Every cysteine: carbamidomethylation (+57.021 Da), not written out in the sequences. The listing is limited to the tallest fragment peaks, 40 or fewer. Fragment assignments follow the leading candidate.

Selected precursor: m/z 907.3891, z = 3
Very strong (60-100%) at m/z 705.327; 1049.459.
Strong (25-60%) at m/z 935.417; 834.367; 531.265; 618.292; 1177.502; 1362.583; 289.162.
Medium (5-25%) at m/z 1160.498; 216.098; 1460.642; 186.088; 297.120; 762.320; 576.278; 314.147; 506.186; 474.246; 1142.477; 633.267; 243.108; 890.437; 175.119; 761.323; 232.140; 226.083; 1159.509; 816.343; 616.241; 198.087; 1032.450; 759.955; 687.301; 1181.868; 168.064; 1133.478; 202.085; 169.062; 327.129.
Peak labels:
y1 +R: 175.12
y2 +G: 232.14
y3 +G: 289.16
y5 +GQ: 474.25
y6 +G: 531.27
y7 +S: 618.29
y8 +S: 705.33
y9 +E: 834.37
y10 +T: 935.42
y11 +N: 1049.46
b2 +QS: 216.10
y12-H2O: 1159.51
y12-NH3: 1160.50
b2-H2O: 198.09
b5-NH3: 506.19
b6-H2O: 633.27
b7-H2O: 761.32
int. GQ: 186.09
int. NQ: 243.11
int. GQQ: 314.15
What it could be:
1) QSSYGQQSYSNQGQQNTESSGGQGGR (prob. 99%)
Modifications: none | Formula: C106H162N38O47 | Theoretical neutral mass: 2719.1455 Da | Mass error: +0.0 ppm | Explained intensity: 70% | Bonds covered: 11 of 25 | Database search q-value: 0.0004 | Neutral mass: 2719.145 Da

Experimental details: organism=Cricetulus griseus. Sample details: strain: CHO cells; material: cells; extract: membrane fraction. Cleaved with trypsin. Spectra were acquired on Q Exactive HF. Multiply charged fragments may be listed at their singly charged m/z, since the data were charge-deconvoluted.